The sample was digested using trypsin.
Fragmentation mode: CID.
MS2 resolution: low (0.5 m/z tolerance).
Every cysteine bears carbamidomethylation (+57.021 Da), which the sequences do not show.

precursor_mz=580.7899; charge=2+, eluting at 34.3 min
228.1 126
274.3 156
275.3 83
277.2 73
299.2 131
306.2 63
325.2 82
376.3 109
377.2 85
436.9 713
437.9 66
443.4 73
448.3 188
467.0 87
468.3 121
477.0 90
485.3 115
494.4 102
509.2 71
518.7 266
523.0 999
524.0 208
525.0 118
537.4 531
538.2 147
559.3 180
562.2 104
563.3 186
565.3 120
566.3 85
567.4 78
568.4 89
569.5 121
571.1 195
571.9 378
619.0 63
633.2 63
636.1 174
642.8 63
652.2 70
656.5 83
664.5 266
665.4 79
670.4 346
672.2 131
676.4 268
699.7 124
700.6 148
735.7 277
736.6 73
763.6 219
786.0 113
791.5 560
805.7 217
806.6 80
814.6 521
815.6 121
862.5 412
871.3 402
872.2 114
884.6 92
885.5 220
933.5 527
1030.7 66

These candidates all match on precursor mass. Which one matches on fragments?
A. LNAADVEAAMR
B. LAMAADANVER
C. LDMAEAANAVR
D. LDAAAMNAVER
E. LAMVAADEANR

Option A. The number of matched b and y ions is 12 for A, 1 for B, 3 for C, 2 for D and 3 for E.

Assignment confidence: 0.99
Ion assignments: y7 (791.5), y9 (933.5), y8 (862.5), precursor-H2O 2+ (571.9), y6 (676.4), y4 (448.3), y5-H2O (559.3), b3 (299.2), b2 (228.1), b5-NH3 (468.3), b5 (485.3), y3 (377.2), y10-NH3 (1030.7), y2 (306.2)